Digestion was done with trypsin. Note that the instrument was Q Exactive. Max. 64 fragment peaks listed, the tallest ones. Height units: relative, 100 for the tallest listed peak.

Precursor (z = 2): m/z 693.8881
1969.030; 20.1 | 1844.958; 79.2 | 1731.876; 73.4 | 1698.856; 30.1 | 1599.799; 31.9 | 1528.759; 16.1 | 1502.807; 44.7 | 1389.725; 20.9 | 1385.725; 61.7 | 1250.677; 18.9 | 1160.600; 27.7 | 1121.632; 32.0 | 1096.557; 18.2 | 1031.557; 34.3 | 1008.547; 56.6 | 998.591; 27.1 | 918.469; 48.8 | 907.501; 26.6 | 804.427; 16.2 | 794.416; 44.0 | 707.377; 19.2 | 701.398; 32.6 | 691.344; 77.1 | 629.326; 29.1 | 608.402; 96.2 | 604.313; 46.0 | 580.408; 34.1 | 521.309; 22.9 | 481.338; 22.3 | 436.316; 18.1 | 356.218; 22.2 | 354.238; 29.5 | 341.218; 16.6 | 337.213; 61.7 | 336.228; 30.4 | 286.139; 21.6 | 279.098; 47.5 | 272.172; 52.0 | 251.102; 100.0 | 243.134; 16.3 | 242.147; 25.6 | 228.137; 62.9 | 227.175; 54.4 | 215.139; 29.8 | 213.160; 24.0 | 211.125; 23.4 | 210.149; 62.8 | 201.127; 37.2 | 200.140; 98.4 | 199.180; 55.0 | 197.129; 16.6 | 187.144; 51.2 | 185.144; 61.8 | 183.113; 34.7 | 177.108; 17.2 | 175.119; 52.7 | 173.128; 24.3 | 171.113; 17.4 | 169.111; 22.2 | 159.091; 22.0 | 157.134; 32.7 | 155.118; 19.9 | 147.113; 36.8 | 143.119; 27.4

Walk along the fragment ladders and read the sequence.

A precursor at m/z 693.8881 with charge 2+ means a neutral mass of 1385.762 Da.

y-ion series, C-terminus onward, starting at 19.018 (water plus a proton):
y1 147.113: +128.095 = K
y 604.313: +457.200 = unidentified residues
y 691.344: +87.031 = S
y 804.427: +113.083 = L/I
y 918.469: +114.042 = N
y 1031.557: +113.088 = L/I
y 1160.600: +129.043 = E
Step from the last y ion to MH+: 226.17 = a mass that would fit L/I + L/I

b series, N-terminal end first, starting from the mass of a proton (1.007):
b2 227.175: +226.168 = a mass that would fit L/I + L/I
b3 356.218: +129.043 = E

What the steps support is (226.168 Da)ELNLS(457.200 Da)K; they leave the rest open. Any L could be I.

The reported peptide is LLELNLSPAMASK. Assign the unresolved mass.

226.168 = LL (calculated 226.168)
457.200 = PAMAS (calculated 457.200)
The peptide's calculated mass is 1385.759 Da.

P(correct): 99%
Peak annotations: y(1) +K (147.113) | y(6) (604.313) | y(7) +S (691.344) | y(8) +L (804.427) | y(9) +N (918.469) | y(10) +L (1031.557) | y(11) +E (1160.600) | b(2) +LL (227.175) | b(3) +E (356.218) | a(2) (199.180)